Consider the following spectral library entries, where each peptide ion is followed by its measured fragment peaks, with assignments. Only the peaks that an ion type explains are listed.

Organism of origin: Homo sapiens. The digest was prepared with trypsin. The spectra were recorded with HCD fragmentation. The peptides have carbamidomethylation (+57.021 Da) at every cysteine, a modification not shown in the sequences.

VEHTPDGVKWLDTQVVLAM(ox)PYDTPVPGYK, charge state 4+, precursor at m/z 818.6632
peak 129.102 222 (y1-H2O)
peak 136.075 260 (Y immonium)
peak 147.112 124 (y1)
peak 159.091 153 (W immonium)
peak 229.118 85 (b2)
peak 312.227 81 (int. VVL)
peak 318.144 142 (int. PGY)
peak 366.177 165 (b3)
peak 464.250 999 (y4)
peak 467.225 202 (b4)
peak 568.783 155 (y10 2+)
peak 575.289 93 (b10 2+)
peak 660.368 94 (y6)
peak 761.419 224 (y7)
peak 795.390 114 (b14-NH3 2+)
peak 803.898 246 (b14 2+)
peak 804.396 299 (b14 2+ M+1)
peak 835.396 192 (b8)
peak 844.424 151 (b15-H2O 2+)
peak 853.430 295 (b15 2+)
peak 876.445 205 (y8)
peak 902.962 158 (b16 2+)
peak 1039.510 133 (y9)
peak 1118.551 207 (y10-H2O)
peak 1136.566 528 (y10)
Confidence: confident, 99%

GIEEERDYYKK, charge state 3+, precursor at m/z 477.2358
peak 129.102 501 (y1-H2O)
peak 130.086 127 (y1-NH3)
peak 136.075 109 (Y immonium)
peak 143.118 999 (a2)
peak 147.113 213 (y1)
peak 171.112 169 (b2)
peak 257.195 12 (y2-H2O)
peak 275.208 82 (y2)
peak 292.166 17 (int. YK)
peak 501.255 113 (y7 2+)
peak 530.222 15 (int. EERD)
peak 544.233 20 (int. EEER)
peak 557.259 24 (y8-NH3 2+)
peak 565.778 137 (y8 2+)
peak 601.331 25 (y4)
peak 621.294 192 (y9-H2O 2+)
peak 630.297 734 (y9 2+)
Confidence: confident, 99%

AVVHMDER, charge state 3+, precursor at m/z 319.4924
peak 72.082 999 (V immonium)
peak 104.054 20 (M immonium)
peak 110.072 587 (H immonium)
peak 112.087 16 (R-NH3 immonium)
peak 143.118 776 (a2)
peak 158.093 14 (y1-NH3)
peak 171.113 109 (b2)
peak 171.150 146 (int. VV-CO)
peak 175.120 175 (y1)
peak 199.145 40 (int. VV)
peak 209.140 103 (int. VH-CO)
peak 237.135 318 (int. VH)
peak 241.113 11 (int. HM-CO)
peak 247.073 11 (int. MD)
peak 269.108 47 (int. HM)
peak 287.136 19 (y2-NH3)
peak 304.162 788 (y2)
peak 336.203 38 (int. VVH)
peak 344.148 903 (y5 2+)
peak 368.174 15 (int. VHM)
peak 384.134 122 (int. HMD)
peak 393.683 212 (y6 2+)
peak 419.192 111 (y3)
peak 443.216 21 (y7 2+)
peak 483.203 32 (int. VHMD)
peak 513.178 16 (int. HMDE)
peak 550.231 385 (y4)
peak 687.288 147 (y5)
Confidence: confident, 99%